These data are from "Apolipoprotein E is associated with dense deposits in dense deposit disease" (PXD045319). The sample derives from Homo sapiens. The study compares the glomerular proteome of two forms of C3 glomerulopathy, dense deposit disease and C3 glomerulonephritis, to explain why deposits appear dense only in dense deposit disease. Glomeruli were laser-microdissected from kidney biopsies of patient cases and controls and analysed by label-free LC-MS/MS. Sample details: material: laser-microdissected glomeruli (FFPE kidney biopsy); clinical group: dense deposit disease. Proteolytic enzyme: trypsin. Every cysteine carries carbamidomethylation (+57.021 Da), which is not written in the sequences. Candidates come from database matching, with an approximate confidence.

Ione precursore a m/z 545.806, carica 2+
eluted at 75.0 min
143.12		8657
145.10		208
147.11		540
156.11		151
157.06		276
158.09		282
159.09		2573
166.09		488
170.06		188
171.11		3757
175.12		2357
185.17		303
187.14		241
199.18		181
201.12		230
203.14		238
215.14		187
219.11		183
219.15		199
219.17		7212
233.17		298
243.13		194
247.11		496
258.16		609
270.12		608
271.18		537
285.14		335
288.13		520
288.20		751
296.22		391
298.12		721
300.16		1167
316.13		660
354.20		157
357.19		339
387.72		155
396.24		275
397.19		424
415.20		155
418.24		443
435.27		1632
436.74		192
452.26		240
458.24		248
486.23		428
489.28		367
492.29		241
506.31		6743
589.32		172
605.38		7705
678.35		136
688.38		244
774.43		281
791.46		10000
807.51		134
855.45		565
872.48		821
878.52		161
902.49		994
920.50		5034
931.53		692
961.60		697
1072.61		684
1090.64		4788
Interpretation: no reliable match
Observed mass: 1089.597 Da